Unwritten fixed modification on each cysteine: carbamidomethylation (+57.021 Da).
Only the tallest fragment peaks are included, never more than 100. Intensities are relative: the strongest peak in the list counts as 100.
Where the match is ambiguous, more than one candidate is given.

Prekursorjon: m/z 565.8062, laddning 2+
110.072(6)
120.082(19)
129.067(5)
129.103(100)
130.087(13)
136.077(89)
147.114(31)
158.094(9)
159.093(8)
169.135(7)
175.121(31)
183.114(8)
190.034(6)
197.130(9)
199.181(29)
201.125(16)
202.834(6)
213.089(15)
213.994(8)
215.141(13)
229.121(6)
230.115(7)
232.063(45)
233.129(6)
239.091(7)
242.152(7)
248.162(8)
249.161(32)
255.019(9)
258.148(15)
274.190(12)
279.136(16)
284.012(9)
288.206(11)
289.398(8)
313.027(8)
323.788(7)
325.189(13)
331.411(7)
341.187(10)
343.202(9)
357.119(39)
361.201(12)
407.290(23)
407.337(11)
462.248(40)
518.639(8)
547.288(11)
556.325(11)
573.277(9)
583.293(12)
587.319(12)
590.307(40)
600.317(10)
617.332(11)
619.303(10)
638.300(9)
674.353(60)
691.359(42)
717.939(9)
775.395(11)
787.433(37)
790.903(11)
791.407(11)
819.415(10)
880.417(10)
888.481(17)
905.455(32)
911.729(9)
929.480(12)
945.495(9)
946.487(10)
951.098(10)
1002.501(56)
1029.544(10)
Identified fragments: y1 +R 175.121; y2 +W 361.201; y3 +T 462.248; y4 +Q 590.307; y5 +T 691.359; y7 +DV 905.455; y8 +P 1002.501; b3 +KPD 341.187; y1-NH3 158.094; y4-NH3 573.277; imm. W 159.093
Plausible peptides:
1. KPDVTQTWR - 99%
Elemental formula: C50H79N15O15 | Matched intensity: 22% | Bond coverage: 8 of 8 | Precursor neutral mass: 1129.598 Da

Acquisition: Sample species: Homo sapiens. The experiment used HCD for fragmentation.